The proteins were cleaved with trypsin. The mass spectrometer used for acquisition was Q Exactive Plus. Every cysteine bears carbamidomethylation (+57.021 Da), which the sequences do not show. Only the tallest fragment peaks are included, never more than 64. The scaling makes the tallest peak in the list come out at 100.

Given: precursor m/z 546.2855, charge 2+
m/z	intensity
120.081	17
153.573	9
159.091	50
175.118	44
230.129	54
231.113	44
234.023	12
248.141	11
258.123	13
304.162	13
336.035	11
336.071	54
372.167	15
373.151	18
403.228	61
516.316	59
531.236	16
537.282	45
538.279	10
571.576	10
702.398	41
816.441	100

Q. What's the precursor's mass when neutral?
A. By the relation M = (m/z − 1.00728) × 2, M is 1090.556 Da.

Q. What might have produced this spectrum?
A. QFNWLVER
Estimated probability: 0.99
Other contenders: none found

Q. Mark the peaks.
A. 816.441 y6 | 403.228 y3 | 516.316 y4 | 159.091 immonium W | 537.282 prec-H2O(2+) | 175.118 y1 | 702.398 y5 | 373.151 b3-NH3 | 120.081 immonium F | 372.167 b3-H2O | 304.162 y2 | 258.123 b2-H2O | 248.141 a2

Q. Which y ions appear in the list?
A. y1, y2, y3, y4, y5 and y6.

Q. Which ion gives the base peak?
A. The signal at m/z 816.441 is annotated y6: the last 6 residues (NWLVER), charge 1+.

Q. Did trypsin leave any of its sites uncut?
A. No.